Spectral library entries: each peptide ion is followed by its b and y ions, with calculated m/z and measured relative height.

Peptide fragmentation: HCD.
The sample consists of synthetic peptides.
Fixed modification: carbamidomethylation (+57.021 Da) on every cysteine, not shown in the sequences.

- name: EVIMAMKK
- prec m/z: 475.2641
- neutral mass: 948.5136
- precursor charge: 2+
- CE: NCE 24
m/z, Rel. Int., Ion
147.113, 157, y1
229.118, 584, b2
275.208, 133, y2
304.667, 69, y5 2+
342.202, 125, b3
361.209, 482, y6 2+
406.248, 196, y3
410.743, 126, y7 2+
473.243, 22, b4
477.285, 671, y4
544.280, 37, b5
608.326, 928, y5
675.320, 13, b6
721.410, 999, y6
803.415, 35, b7
820.478, 23, y7

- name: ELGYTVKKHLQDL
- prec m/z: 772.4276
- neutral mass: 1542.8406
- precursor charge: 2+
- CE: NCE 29
m/z, Rel. Int., Ion
132.102, 122, y1
243.134, 324, b2
247.129, 44, y2
300.155, 387, b3
375.187, 330, y3
441.264, 16, y7 2+
463.219, 87, b4
488.271, 98, y4
490.798, 48, y8 2+
528.795, 53, b9 2+
541.322, 178, y9 2+
564.266, 106, b5
585.338, 112, b10 2+
622.854, 241, y10 2+
625.330, 484, y5
649.367, 457, b11 2+
651.364, 907, y11 2+
663.335, 66, b6
706.880, 999, b12 2+
707.906, 421, y12 2+
753.425, 436, y6
791.430, 32, b7
881.520, 497, y7
919.525, 168, b8
980.589, 316, y8
1056.584, 66, b9
1081.636, 547, y9
1169.668, 241, b10
1244.700, 72, y10
1301.721, 323, y11

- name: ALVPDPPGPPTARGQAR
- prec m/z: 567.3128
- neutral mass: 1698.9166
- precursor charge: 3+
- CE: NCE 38
m/z, Rel. Int., Ion
175.119, 41, y1
185.128, 194, b2
246.156, 2, y2
284.197, 12, b3
428.741, 12, y8 2+
431.236, 11, y4
477.267, 49, y9 2+
505.778, 123, y10 2+
554.305, 437, y11 2+
602.831, 999, y12 2+
660.344, 4, y13 2+
708.871, 8, y14 2+
758.405, 2, y15 2+
856.475, 4, y8
953.528, 4, y9
1010.549, 11, y10
1107.602, 10, y11

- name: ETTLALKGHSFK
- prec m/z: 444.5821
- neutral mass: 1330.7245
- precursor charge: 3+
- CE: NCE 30
m/z, Rel. Int., Ion
147.113, 249, y1
288.150, 26, y5 2+
352.198, 153, y6 2+
381.213, 82, y3
408.740, 144, y7 2+
444.259, 999, y8 2+
500.801, 307, y9 2+
551.324, 183, y10 2+
575.294, 211, y5
703.389, 161, y6
887.510, 108, y8

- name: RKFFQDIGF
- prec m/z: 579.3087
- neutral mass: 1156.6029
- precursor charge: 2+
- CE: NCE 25
m/z, Rel. Int., Ion
166.086, 292, y1
223.108, 427, y2
285.203, 58, b2
336.192, 176, y3
354.203, 81, b5 2+
411.716, 885, b6 2+
432.272, 39, b3
451.219, 42, y4
468.259, 999, b7 2+
496.769, 314, b8 2+
707.399, 306, b5
822.426, 724, b6
935.510, 402, b7
992.531, 244, b8